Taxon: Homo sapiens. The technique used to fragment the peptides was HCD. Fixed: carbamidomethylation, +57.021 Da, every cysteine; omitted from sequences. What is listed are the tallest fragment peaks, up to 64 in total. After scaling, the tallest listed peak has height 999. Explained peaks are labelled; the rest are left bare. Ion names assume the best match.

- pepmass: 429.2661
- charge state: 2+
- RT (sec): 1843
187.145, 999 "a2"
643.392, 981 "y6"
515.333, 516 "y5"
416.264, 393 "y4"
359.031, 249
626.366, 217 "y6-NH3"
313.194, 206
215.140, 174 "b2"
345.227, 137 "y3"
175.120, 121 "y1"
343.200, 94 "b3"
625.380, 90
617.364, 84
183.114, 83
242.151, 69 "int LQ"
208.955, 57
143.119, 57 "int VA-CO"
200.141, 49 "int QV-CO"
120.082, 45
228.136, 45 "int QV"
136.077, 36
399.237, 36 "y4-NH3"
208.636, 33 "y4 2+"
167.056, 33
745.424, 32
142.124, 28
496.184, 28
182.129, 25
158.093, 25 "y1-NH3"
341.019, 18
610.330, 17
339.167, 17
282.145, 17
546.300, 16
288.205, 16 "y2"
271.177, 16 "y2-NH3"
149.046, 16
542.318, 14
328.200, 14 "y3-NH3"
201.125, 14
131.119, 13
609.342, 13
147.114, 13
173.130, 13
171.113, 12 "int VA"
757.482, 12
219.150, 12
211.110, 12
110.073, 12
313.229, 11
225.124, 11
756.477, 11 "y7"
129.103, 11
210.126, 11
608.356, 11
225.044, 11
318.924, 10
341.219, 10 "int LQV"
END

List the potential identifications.
TLQVAGLR
Certainty: 99%
Runners-up: none in contention